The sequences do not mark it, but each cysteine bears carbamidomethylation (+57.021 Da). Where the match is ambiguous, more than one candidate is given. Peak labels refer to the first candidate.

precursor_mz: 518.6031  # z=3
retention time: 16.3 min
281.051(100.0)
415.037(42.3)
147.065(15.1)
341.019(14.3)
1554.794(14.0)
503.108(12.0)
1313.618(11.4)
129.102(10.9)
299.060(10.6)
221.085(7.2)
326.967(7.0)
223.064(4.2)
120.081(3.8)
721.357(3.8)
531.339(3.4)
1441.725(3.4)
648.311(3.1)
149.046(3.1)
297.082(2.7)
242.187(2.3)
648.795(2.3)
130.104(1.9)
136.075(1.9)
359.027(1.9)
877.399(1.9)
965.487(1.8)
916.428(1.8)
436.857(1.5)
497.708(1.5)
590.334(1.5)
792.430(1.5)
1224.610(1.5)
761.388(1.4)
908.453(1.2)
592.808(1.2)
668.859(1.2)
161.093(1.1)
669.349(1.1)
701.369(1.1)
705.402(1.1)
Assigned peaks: y7 908.453; y8 965.487; b2 242.187; b7 761.388; y1-H2O 129.102; y11-NH3++ 648.311; imm F 120.081
Match: IKEFAGDDFDLRK
Posterior probability: 0.90
Not ruled out: none
Error: -0.7 ppm | Share of listed intensity explained: 8% | Cleavages seen: 4 of 12 | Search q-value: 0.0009 | Precursor neutral mass: 1552.787 Da | Residues whose order the peaks leave open: I1-K2, E3-A5, D8-K13

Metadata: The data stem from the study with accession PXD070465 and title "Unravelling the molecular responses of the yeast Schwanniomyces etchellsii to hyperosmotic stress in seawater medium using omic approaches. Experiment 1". Recorded for this sample: organism: Schwanniomyces etchellsii; strain: CECT 11406; material: yeast cells. Proteolysis: trypsin. The data come from TripleTOF 6600+.